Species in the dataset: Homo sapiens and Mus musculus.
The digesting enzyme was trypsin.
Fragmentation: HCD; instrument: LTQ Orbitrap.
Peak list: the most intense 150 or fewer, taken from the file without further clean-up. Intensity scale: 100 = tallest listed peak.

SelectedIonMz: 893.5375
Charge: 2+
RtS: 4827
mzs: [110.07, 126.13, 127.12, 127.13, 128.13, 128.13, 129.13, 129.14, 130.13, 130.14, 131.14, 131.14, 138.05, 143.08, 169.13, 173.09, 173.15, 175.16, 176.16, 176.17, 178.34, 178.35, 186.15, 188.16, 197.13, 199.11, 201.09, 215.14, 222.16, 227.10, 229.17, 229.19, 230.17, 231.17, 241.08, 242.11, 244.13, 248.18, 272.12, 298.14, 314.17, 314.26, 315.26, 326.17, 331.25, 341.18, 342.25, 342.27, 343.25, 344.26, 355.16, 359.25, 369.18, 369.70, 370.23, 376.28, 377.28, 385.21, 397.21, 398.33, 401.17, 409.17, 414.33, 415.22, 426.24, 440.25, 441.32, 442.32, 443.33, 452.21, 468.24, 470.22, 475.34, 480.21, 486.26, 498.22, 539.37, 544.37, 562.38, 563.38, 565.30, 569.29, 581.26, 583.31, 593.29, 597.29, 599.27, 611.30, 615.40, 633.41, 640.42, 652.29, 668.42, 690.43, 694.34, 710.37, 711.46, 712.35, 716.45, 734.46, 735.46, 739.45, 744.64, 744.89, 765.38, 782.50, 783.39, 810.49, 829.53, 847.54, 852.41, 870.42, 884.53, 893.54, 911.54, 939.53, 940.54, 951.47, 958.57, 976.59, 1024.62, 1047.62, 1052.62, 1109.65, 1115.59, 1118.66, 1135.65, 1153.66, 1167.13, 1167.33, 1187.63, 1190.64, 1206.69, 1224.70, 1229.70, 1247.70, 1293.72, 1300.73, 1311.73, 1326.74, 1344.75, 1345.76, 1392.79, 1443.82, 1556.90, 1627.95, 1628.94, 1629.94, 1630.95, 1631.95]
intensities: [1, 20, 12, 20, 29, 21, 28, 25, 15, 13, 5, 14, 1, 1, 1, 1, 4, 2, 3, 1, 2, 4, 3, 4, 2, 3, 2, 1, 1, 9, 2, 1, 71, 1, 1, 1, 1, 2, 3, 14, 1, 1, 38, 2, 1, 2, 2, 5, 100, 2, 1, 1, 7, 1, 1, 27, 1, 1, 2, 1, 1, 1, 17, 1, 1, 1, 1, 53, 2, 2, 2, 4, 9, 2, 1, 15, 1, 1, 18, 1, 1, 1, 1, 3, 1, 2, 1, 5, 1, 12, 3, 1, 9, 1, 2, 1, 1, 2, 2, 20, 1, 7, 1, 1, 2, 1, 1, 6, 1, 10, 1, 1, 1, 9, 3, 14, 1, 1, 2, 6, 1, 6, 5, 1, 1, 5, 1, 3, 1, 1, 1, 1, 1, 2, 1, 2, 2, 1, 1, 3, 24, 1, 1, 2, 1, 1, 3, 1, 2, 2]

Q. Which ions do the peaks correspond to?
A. 376.28 -> y1 +K[TMT6plex], 475.34 -> y2 +V, 562.38 -> y3 +S, 633.41 -> y4 +A, 734.46 -> y5 +T, 847.54 -> y6 +I, 976.59 -> y7 +E, 1047.62 -> y8 +A, 1118.66 -> y9 +A, 1247.70 -> y10 +E, 1344.75 -> y11 +P, 1443.82 -> y12 +V, 343.25 -> b1 +[TMT6plex]-L, 442.32 -> b2 +V, 539.37 -> b3 +P, 668.42 -> b4 +E, 739.45 -> b5 +A, 810.49 -> b6 +A, 939.53 -> b7 +E, 1052.62 -> b8 +I, 1153.66 -> b9 +T, 1224.70 -> b10 +A, 1311.73 -> b11 +S, 359.25 -> y1-NH3, 544.37 -> y3-H2O, 615.40 -> y4-H2O, 716.45 -> y5-H2O, 829.53 -> y6-H2O, 958.57 -> y7-H2O, 1229.70 -> y10-H2O, 1326.74 -> y11-H2O, 1135.65 -> b9-H2O, 1206.69 -> b10-H2O, 1293.72 -> b11-H2O, 1392.79 -> b12-H2O, 315.26 -> a1, 414.33 -> a2, 640.42 -> a4, 711.46 -> a5, 782.50 -> a6, 911.54 -> a7, 1024.62 -> a8, 884.53 -> parent-H2O 2+, 893.54 -> parent 2+, 143.08 -> int AA, 169.13 -> int VP-CO, 173.09 -> int TA, 197.13 -> int VP, 199.11 -> int PE-CO, 201.09 -> int EA, 215.14 -> int IT, 227.10 -> int PE, 272.12 -> int EAA, 298.14 -> int PEA, 314.17 -> int AEI, 326.17 -> int VPE, 369.18 -> int PEAA, 385.21 -> int AAEI, 397.21 -> int VPEA, 401.17 -> int EAAE, 415.22 -> int AEIT, 498.22 -> int PEAAE, 611.30 -> int PEAAEI, 230.17 -> tag ion, 126.13 -> tag reporter, 127.12 -> tag reporter, 127.13 -> tag reporter, 128.13 -> tag reporter, 128.13 -> tag reporter, 129.13 -> tag reporter, 129.14 -> tag reporter, 130.13 -> tag reporter, 130.14 -> tag reporter, 131.14 -> tag reporter, 131.14 -> tag reporter, 231.17 -> tag ion M+1, 344.26 -> b1 M+1, 377.28 -> y1 M+1, 443.33 -> b2 M+1, 563.38 -> y3 M+1, 735.46 -> y5 M+1, 940.54 -> b7 M+1, 1345.76 -> y11 M+1

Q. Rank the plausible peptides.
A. [TMT6plex]-LVPEAAEITASVK[TMT6plex], 99%